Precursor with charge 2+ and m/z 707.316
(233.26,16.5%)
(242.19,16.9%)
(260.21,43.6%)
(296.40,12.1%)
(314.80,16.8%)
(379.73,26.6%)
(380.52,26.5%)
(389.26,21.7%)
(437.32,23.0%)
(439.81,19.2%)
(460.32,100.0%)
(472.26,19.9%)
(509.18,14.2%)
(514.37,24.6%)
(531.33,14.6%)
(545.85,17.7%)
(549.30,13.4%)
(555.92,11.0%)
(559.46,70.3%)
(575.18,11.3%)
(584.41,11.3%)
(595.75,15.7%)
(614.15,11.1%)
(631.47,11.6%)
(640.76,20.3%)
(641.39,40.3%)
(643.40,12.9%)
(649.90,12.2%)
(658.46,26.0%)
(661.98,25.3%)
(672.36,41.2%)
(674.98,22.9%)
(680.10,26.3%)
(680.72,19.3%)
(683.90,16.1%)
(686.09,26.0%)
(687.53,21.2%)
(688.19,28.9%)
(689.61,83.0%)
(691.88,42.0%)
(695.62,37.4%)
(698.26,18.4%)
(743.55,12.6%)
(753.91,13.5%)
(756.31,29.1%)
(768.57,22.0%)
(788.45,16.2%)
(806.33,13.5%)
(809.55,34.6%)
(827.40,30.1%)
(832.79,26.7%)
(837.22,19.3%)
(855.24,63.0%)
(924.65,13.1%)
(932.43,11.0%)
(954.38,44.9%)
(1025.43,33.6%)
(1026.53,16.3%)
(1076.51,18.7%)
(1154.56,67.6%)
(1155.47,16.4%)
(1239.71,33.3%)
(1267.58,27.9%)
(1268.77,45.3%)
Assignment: DLNM[+15.9949]DC[+47.9847]VVAEIK 0.90
PTMs: oxidation on M4 and trioxidation on C6
Formula: C56H96N14O24S2
Calculated monoisotopic mass: 1412.6163 Da
Bond coverage: 8 of 11
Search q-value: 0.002
Precursor neutral mass: 1412.617 Da
Fragment ions:
mz,ion
242.19,y2-H2O
260.21,y2
389.26,y3
460.32,y4
472.26,b4-H2O
559.46,y5
649.90,y11^2
658.46,y6
698.26,precursor-H2O^2
756.31,b6
809.55,y7
837.22,b7-H2O
855.24,b7
954.38,b8
1025.43,b9
1026.53,b9 isotope
1154.56,b10
1155.47,b10 isotope
1267.58,b11

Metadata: Source species: Canis lupus familiaris. Enzyme: trypsin. Fragment spectra were generated by CID and measured on LTQ Orbitrap Elite. Expect fragment mass errors of up to 0.5 m/z.